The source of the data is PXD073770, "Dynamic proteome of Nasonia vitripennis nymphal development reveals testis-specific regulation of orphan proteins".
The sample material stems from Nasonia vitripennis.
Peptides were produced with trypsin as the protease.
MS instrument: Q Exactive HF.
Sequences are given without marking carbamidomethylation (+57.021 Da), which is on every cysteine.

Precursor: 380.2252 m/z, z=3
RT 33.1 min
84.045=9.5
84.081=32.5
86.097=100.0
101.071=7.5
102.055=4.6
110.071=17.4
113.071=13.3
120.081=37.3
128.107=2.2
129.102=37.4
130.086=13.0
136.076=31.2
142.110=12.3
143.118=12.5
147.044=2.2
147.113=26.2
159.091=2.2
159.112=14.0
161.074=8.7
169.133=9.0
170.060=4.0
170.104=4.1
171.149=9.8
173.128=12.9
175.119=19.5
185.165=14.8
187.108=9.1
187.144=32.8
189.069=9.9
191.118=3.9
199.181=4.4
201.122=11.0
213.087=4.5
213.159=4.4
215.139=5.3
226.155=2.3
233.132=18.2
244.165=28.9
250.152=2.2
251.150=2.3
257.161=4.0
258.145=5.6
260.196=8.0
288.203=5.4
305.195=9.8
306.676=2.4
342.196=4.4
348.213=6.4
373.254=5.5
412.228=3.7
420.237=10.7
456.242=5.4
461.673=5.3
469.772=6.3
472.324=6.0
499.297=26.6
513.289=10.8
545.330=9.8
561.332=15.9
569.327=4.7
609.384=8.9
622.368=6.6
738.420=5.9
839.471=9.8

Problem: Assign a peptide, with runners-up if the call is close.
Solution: LSVTEHVVVR
Estimated confidence: almost certain

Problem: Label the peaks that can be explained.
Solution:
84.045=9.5 [immonium E-H2O]
84.081=32.5 [?]
86.097=100.0 [immonium L/I]
101.071=7.5 [?]
102.055=4.6 [immonium E]
110.071=17.4 [immonium H]
113.071=13.3 [?]
120.081=37.3 [?]
128.107=2.2 [?]
129.102=37.4 [?]
130.086=13.0 [?]
136.076=31.2 [?]
142.110=12.3 [?]
143.118=12.5 [?]
147.044=2.2 [?]
147.113=26.2 [?]
159.091=2.2 [?]
159.112=14.0 [?]
161.074=8.7 [?]
169.133=9.0 [?]
170.060=4.0 [?]
170.104=4.1 [?]
171.149=9.8 [?]
173.128=12.9 [a2]
175.119=19.5 [y1]
185.165=14.8 [?]
187.108=9.1 [?]
187.144=32.8 [?]
189.069=9.9 [?]
191.118=3.9 [?]
199.181=4.4 [?]
201.122=11.0 [b2]
213.087=4.5 [?]
213.159=4.4 [?]
215.139=5.3 [?]
226.155=2.3 [?]
233.132=18.2 [?]
244.165=28.9 [?]
250.152=2.2 [?]
251.150=2.3 [?]
257.161=4.0 [y2-NH3]
258.145=5.6 [?]
260.196=8.0 [?]
288.203=5.4 [?]
305.195=9.8 [y5 2+]
306.676=2.4 [?]
342.196=4.4 [?]
348.213=6.4 [?]
373.254=5.5 [y3]
412.228=3.7 [?]
420.237=10.7 [y7 2+]
456.242=5.4 [?]
461.673=5.3 [?]
469.772=6.3 [y8 2+]
472.324=6.0 [y4]
499.297=26.6 [?]
513.289=10.8 [y9 2+]
545.330=9.8 [?]
561.332=15.9 [?]
569.327=4.7 [?]
609.384=8.9 [y5]
622.368=6.6 [?]
738.420=5.9 [y6]
839.471=9.8 [y7]

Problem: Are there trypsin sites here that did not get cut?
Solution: Count: 0.

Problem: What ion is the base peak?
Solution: The peak at m/z 86.097 belongs to immonium L/I, i.e. the immonium ion of leucine or isoleucine.

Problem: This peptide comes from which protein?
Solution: RING-type E3 ubiquitin transferase (100114179, A0A7M7G0V8), residues 89 to 98.

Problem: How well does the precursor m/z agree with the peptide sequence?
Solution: Error +2.8 ppm vs. calculated m/z 380.2241.